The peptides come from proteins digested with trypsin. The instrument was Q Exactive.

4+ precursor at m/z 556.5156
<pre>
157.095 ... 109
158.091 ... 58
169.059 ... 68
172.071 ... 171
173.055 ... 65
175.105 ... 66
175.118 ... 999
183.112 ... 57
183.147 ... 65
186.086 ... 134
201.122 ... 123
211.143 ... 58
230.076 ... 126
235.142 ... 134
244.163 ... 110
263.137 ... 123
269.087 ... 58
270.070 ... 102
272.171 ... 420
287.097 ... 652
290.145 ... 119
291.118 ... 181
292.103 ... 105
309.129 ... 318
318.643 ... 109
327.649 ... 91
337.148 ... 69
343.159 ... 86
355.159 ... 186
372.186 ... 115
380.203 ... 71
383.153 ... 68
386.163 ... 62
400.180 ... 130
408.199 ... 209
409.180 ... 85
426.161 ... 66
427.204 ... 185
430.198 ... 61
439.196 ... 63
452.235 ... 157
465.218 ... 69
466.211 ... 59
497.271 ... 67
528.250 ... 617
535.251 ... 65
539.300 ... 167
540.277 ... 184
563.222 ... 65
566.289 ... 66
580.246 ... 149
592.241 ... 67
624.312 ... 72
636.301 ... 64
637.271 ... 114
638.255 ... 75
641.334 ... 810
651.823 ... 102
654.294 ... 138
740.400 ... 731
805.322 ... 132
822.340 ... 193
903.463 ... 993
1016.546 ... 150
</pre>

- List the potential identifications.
  GNHVGDGQGVGNDIYVITHDR
Est. probability: 85%
Competing matches: GNHVGDGQGVGDNIYVITHDR (15%)
More than one peptide fits the precursor and some of the fragments.

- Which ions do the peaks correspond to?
  y1 175.118; y7 903.463; y5 641.334; y6 740.400; GND internal 287.097; y4 528.250; b3 309.129; b4 408.199; b9 822.340; y3 427.204; b3-H2O 291.118; b2 172.071; y7++ 452.235; y8 1016.546; b6 580.246; YV-CO internal 235.142; GQ internal 186.086; b9-NH3 805.322; GNDI internal 400.180; ND internal 230.076; YV internal 263.137; y2 290.145; b7 637.271; VG internal 157.095; b3-NH3 292.103; y11++ 651.823; NDI internal 343.159; HVGD internal 409.180; y5-NH3 624.312; a4 380.203; b5 465.218; y9++ 566.289; GD internal 173.055; b6-NH3 563.222; VGND internal 386.163; y1-NH3 158.091

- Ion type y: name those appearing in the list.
  y1, y2, y3, y4, y5, y6, y7, y8, y9 and y11.

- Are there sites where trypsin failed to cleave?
  It has none.